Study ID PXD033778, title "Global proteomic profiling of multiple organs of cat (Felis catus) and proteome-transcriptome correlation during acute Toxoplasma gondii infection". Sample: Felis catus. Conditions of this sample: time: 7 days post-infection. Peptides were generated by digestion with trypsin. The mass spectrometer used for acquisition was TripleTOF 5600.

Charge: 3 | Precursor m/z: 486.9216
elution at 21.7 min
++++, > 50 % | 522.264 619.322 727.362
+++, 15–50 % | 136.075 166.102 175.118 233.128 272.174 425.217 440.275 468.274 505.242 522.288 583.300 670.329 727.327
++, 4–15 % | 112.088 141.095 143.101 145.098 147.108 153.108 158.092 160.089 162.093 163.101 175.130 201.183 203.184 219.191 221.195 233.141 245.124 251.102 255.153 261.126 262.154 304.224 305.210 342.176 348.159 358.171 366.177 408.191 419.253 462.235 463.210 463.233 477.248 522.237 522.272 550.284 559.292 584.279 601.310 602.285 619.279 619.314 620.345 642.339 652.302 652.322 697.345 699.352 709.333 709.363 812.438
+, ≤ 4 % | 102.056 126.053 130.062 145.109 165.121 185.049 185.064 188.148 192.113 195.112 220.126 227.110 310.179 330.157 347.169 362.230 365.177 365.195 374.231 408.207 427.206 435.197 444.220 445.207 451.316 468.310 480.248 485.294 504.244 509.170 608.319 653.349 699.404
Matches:
1. (itraq8)-YDSGIPPYSR 0.99
PTMs: an iTRAQ 8-plex tag on the N-terminus
Formula: C59[13C]7H99N16[15N]O20
Theoretical neutral mass: 1457.7457 Da
Explained intensity: 54%
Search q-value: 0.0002
Protein: Voltage-gated potassium channel subunit beta-2 (KCNAB2, A0ABI8ABZ9)
Residues: 270-279
Measured neutral mass: 1457.743 Da
Peak identities:
112.088	imm R-NH3
136.075	imm Y
158.092	y1-NH3
175.118	y1
195.112	internal-PP
245.124	y2-NH3
251.102	internal-YS
262.154	y2
305.210	cleaved tag
408.191	y3-NH3
425.217	y3
440.275	a1
445.207	internal-PPYS
468.274	b1
505.242	y4-NH3
522.264	y4
583.300	b2
601.310	y5-H2O
602.285	y5-NH3
619.322	y5
642.339	a3
652.322	b3-H2O
670.329	b3
709.333	b4-H2O
727.362	b4